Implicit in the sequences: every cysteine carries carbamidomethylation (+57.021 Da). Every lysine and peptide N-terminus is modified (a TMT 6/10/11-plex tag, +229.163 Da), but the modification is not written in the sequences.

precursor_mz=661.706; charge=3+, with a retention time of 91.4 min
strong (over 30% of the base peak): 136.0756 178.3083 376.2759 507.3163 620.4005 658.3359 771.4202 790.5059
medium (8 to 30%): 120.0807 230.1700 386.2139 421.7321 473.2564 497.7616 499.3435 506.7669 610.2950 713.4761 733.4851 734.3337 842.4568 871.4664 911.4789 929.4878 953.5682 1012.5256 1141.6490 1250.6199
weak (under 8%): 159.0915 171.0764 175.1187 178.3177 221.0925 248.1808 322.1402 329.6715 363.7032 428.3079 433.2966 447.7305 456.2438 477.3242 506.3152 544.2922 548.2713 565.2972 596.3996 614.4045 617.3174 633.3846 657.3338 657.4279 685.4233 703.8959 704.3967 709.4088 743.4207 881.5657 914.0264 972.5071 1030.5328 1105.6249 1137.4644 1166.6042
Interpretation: AGDANIASTYGLLMK (confidence 0.99)
Modified residues: only the fixed ones | Share of listed intensity explained: 65% | Bonds covered: 12 of 14 | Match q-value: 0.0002
Fragment matches:
b(5)	658.3359
y(2)	507.3163
y(1)	376.2759
y(3)	620.4005
y(5)	790.5059
imm(Y)	136.0756
b(6)	771.4202
b(7)	842.4568
tag ion	230.1700
b(9)-H2O	1012.5256
y(6)	953.5682
y(4)	733.4851
b(11)	1250.6199
b(8)	929.4878
b(3)	473.2564
b(8)-H2O	911.4789
y(8)	1141.6490
b(4)	544.2922
a(6)	743.4207
b(9)	1030.5328
internal-TYG	322.1402
internal-YG	221.0925

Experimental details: Biological source: Arabidopsis thaliana. Sample conditions: strain: Col-4; material: seedlings; genotype: wild type; medium: half-strength Murashige and Skoog, 1% sucrose, agar; fraction: 5. Enzyme: trypsin. Setup: Orbitrap Fusion Lumos, HCD.